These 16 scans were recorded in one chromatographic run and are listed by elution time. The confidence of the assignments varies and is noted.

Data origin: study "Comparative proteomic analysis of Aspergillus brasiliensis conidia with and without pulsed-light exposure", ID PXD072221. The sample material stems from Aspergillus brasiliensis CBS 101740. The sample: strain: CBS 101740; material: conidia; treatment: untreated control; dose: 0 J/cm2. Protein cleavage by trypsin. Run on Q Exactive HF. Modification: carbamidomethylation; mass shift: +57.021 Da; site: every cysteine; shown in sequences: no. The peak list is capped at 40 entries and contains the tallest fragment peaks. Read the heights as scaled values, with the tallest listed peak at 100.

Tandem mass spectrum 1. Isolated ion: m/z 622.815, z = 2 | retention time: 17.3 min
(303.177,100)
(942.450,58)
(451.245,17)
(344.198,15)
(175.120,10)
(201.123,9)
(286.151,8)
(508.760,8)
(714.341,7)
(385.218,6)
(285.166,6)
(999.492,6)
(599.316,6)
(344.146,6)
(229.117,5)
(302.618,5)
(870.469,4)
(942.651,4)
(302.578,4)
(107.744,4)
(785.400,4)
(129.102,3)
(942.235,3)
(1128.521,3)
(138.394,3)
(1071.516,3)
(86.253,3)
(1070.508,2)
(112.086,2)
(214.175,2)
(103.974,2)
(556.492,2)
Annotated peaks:
y2	303.177
b8	942.450
y7(2+)	451.245
y5(2+)	344.198
y1	175.120
a2	201.123
y2-NH3	286.151
y8(2+)	508.760
b6	714.341
int DRL	385.218
y2-H2O	285.166
y8-NH3	999.492
b3	344.146
b2	229.117
y9-NH3	1128.521
b9 13C	1071.516
b9	1070.508
immonium R-NH3	112.086
Candidate peptides:
  VEDVDRLDQR 99%
PTMs: none

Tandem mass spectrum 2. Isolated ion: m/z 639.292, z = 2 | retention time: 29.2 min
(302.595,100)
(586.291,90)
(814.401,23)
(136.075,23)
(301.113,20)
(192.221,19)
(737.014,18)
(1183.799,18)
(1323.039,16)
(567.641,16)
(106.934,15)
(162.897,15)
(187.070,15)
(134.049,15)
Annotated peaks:
y5	586.291
y7	814.401
immonium Y	136.075
b3	301.113
b2	187.070
Candidate peptides:
  ADNYDIPQADR 90%
PTMs: none

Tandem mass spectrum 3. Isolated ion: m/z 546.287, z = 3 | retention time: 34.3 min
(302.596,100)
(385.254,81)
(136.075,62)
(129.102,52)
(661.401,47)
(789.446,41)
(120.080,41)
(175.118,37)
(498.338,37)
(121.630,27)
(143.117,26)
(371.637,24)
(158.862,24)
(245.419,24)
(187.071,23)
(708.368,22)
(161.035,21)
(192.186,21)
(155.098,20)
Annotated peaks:
y3	385.254
immonium Y	136.075
y5	661.401
b2-H2O(2+)	120.080
y1	175.118
y4	498.338
int GE	187.071
Candidate peptides:
  KQYAGNGEQYLPLR 90%
PTMs: none

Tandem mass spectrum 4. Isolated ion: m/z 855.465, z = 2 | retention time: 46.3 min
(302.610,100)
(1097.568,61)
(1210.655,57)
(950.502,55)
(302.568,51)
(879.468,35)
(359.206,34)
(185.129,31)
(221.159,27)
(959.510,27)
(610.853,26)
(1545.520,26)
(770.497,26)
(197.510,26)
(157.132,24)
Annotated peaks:
y9	1097.568
y10	1210.655
y8	950.502
y7	879.468
y3	359.206
b2	185.129
b9	959.510
a2	157.132
Candidate peptides:
  LAESVLFAQTYKPSR 99%
PTMs: none

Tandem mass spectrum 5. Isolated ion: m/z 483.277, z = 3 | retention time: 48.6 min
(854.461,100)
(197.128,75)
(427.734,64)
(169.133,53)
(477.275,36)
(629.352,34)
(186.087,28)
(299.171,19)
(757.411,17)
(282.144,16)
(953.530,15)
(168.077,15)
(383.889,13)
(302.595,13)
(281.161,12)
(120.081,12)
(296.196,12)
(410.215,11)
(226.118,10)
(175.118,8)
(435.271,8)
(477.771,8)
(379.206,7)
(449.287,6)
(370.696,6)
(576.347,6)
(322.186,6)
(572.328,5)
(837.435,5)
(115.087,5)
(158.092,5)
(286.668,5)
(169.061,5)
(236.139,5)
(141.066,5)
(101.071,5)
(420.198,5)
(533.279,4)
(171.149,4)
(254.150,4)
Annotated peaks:
y7	854.461
int PV	197.128
y7(2+)	427.734
int PV-CO	169.133
y5	629.352
b2	186.087
b3	299.171
y6	757.411
b3-NH3	282.144
y8	953.530
b2-H2O	168.077
y10(3+)	383.889
b3-H2O	281.161
immonium F	120.081
int PVV	296.196
int PQ	226.118
y1	175.118
y3	435.271
y6(2+)	379.206
y6-NH3(2+)	370.696
b6-H2O	576.347
y2	322.186
y4	572.328
y7-NH3	837.435
a2	158.092
y4(2+)	286.668
b2-NH3	169.061
a1	101.071
int PQGH	420.198
int PQGHL	533.279
Candidate peptides:
  QGLPVVPQGHLFR 99%
PTMs: none

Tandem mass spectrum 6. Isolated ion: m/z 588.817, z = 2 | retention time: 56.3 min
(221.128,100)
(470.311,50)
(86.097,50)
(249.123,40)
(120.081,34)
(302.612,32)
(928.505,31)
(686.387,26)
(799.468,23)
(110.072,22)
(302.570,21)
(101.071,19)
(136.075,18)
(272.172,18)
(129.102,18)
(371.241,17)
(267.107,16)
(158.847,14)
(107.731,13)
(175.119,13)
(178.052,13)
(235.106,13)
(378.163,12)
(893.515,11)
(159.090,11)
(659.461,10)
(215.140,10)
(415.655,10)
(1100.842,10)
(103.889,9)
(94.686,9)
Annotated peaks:
a2	221.128
y4	470.311
immonium L/I	86.097
b2	249.123
immonium F	120.081
y8	928.505
y6	686.387
y7	799.468
y3	371.241
y1	175.119
b3	378.163
int LT	215.140
Candidate peptides:
  TFELTDVPVR 99%
PTMs: none

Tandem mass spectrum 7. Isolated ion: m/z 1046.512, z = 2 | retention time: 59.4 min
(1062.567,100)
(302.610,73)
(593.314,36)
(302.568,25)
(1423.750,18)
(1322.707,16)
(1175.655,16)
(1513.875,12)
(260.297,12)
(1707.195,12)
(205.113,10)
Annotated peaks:
y10	1062.567
y13	1423.750
y12	1322.707
y11	1175.655
Candidate peptides:
  STM[+15.9949]FDATFIPGGPHVETLR 60%

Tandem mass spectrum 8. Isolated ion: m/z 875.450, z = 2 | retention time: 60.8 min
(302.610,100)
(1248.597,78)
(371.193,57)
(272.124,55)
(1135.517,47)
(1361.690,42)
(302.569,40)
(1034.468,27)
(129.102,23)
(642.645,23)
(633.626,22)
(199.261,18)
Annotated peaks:
y11	1248.597
b4-H2O	371.193
b3-H2O	272.124
y10	1135.517
y12	1361.690
y9	1034.468
y1-H2O	129.102
Candidate peptides:
  STTVILTCGEEDAILK 90%
PTMs: only the fixed ones

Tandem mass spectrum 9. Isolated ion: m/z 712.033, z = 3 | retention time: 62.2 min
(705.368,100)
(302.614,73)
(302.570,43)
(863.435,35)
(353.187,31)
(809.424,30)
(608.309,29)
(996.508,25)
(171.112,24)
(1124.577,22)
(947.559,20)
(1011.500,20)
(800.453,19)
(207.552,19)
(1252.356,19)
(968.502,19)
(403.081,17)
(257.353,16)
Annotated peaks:
y7	705.368
y9	863.435
y7(2+)	353.187
b7	809.424
y6	608.309
b10	1124.577
Candidate peptides:
  LNVNRPDPFAFGTPGSFAAR 90%
PTMs: none

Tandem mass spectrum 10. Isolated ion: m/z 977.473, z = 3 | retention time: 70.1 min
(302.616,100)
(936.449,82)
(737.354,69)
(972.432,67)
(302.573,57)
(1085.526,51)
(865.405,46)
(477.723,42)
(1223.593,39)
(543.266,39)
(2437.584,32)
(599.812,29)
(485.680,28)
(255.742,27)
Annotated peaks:
y8	936.449
y6	737.354
b9	972.432
b10	1085.526
y7	865.405
b9-H2O(2+)	477.723
y11	1223.593
b10(2+)	543.266
b11(2+)	599.812
Candidate peptides:
  HASTVEM[+15.9949]TVLLSQMYTSVAQGYQNQK 90%
PTMs: oxidation on M7

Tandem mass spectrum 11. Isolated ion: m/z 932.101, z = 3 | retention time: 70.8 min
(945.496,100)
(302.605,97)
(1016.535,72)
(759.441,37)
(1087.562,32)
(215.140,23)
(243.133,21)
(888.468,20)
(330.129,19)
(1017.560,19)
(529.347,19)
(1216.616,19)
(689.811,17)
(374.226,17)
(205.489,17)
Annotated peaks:
y9	945.496
y10	1016.535
y7	759.441
y11	1087.562
a2	215.140
b2	243.133
y8	888.468
int EAE	330.129
y5	529.347
y12	1216.616
b11(2+)	689.811
Candidate peptides:
  ELETFQKEEDEAEEAAGETEVLAAR 90%
PTMs: none

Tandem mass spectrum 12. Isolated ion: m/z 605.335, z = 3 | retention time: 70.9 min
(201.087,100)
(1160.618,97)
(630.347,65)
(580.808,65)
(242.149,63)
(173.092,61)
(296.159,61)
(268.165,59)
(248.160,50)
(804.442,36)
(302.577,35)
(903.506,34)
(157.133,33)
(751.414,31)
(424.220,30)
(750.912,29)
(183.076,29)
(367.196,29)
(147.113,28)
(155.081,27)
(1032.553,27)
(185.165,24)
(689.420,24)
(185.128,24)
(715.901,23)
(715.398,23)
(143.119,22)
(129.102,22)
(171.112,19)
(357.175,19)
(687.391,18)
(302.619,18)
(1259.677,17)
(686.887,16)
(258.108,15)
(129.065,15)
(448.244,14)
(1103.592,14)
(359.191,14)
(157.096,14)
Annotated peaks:
b2	201.087
y11	1160.618
y12(2+)	630.347
y11(2+)	580.808
int IAG	242.149
a2	173.092
b3-H2O	296.159
y2	248.160
y7	804.442
y8	903.506
int AI-CO	157.133
y15(2+) 13C	751.414
b5-H2O	424.220
y15(2+)	750.912
b2-H2O	183.076
b4-H2O	367.196
y1	147.113
y9	1032.553
y6	689.420
int AI	185.128
y14(2+) 13C	715.901
y14(2+)	715.398
int GL-CO	143.119
y1-H2O	129.102
int GL	171.112
int VGAE	357.175
y13(2+) 13C	687.391
y12	1259.677
y13(2+)	686.887
int GAE	258.108
int AG	129.065
y4	448.244
y10	1103.592
y3-H2O	359.191
int VG	157.096
Candidate peptides:
  EAIAGLVGAEVDKLAETK 99%
PTMs: none

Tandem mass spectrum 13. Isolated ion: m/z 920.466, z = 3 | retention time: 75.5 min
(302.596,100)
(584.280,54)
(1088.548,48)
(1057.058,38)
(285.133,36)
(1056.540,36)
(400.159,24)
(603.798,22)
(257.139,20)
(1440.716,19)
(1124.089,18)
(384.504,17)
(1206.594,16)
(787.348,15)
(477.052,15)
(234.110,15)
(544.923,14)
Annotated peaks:
b5	584.280
y19(2+)	1088.548
b2	285.133
b3	400.159
b11(2+)	603.798
a2	257.139
y12	1440.716
y20(2+)	1124.089
b11	1206.594
Candidate peptides:
  HFDIAPPDELALELAGTKYENM[+15.9949]LR 90%
PTMs: oxidation on M22

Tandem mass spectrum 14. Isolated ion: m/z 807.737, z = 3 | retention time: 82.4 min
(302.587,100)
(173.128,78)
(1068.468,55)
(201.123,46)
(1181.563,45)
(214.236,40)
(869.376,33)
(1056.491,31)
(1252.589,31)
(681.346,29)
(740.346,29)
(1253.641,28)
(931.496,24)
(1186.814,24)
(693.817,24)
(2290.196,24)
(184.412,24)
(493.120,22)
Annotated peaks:
a2	173.128
y9	1068.468
b2	201.123
y10	1181.563
y7	869.376
b11	1056.491
y11	1252.589
b8-H2O	681.346
y6	740.346
Candidate peptides:
  TVGDAALAGWNLALAQECFTNAK 90%
PTMs: only the fixed ones

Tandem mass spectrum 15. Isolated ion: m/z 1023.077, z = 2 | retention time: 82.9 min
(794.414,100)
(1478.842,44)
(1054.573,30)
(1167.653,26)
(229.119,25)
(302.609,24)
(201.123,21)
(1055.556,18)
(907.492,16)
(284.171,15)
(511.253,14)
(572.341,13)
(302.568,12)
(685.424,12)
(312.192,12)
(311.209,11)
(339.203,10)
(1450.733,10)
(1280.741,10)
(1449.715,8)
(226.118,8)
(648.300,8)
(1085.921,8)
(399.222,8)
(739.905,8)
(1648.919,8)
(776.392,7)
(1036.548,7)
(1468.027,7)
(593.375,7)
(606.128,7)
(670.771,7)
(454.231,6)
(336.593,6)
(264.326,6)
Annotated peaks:
y8	794.414
y14	1478.842
y10	1054.573
y11	1167.653
b2	229.119
a2	201.123
y9	907.492
y2	284.171
int PGAAVD	511.253
int PTLLF	572.341
int PTL	312.192
int LGPA	339.203
y12	1280.741
int GPA	226.118
b4	399.222
y8-H2O	776.392
y10-H2O	1036.548
Candidate peptides:
  DILGPAPTLLFIPGAAVDHK 90%
PTMs: none

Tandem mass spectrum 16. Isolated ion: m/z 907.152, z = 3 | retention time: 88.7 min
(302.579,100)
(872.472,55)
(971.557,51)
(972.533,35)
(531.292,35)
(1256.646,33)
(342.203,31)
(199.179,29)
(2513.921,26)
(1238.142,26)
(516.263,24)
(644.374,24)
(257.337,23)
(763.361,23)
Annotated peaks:
y9	872.472
y10	971.557
y6	531.292
b3	342.203
a2	199.179
y25-H2O(2+)	1238.142
y7	644.374
Candidate peptides:
  LLDVYVDATAITSTGDLVDILNAGAAK 60%